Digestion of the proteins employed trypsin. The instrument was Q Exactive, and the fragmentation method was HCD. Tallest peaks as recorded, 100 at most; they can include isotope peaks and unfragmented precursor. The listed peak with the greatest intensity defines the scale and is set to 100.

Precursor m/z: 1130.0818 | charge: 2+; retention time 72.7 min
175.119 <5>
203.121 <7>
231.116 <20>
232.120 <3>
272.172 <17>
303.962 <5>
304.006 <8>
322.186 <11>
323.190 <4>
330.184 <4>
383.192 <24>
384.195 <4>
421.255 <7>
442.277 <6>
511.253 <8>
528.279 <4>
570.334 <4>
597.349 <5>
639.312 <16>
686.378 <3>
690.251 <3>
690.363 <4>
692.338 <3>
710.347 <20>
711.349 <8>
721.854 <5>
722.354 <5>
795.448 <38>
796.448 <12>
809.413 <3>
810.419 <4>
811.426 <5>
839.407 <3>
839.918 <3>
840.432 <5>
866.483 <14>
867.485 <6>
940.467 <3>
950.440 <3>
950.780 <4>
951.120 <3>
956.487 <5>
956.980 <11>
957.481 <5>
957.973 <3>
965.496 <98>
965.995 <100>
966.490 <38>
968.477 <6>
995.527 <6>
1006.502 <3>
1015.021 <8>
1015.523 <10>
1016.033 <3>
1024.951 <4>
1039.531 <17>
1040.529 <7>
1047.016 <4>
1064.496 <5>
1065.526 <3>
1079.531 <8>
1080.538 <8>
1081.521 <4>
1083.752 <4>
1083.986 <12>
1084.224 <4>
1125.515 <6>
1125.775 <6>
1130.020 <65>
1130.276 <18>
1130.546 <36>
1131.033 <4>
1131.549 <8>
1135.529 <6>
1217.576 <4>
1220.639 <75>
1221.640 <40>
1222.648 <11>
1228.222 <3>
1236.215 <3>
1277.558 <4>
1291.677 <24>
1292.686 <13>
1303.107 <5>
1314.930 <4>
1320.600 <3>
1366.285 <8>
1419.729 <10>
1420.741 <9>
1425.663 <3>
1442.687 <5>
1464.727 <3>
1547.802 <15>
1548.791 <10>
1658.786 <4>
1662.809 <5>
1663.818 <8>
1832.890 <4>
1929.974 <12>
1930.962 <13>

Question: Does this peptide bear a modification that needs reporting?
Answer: None.

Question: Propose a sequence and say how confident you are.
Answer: MVVPGLDGAQAPQEAPQQGLPR, very high, 99%

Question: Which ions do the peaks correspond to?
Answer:
175.119 → y1
272.172 → y2
442.277 → y4
570.334 → y5
795.448 → y7
866.483 → y8
995.527 → y9
1220.639 → y11
1291.677 → y12
1419.729 → y13
1547.802 → y15
1662.809 → y16
1832.890 → y18
1929.974 → y19
965.496 → y19++
1015.021 → y20++
231.116 → b2
330.184 → b3
597.349 → b6
840.432 → b9
968.477 → b10
1039.531 → b11
1464.727 → b15
956.487 → y19-H2O++
956.980 → y19-NH3++
1006.502 → y20-NH3++
203.121 → a2
383.192 → int. PGLD
511.253 → int. PGLDGA
232.120 → b2 M+1
384.195 → int. PGLD M+1
796.448 → y7 M+1
867.485 → y8 M+1
957.481 → y19-NH3++ M+1
965.995 → y19++ M+1
966.490 → y19++ M+2
1015.523 → y20++ M+1
1016.033 → y20++ M+2
1040.529 → b11 M+1
1221.640 → y11 M+1
1222.648 → y11 M+2
1292.686 → y12 M+1
1420.741 → y13 M+1
1663.818 → y16 M+1
1930.962 → y19 M+1

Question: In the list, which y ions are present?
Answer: y1, y2, y4, y5, y7, y8, y9, y11, y12, y13, y15, y16, y18, y19 and y20.

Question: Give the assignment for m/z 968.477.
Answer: m/z 968.477 is identified as b10, representing the first 10 residues (MVVPGLDGAQ), charge 1+.

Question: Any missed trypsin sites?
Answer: None.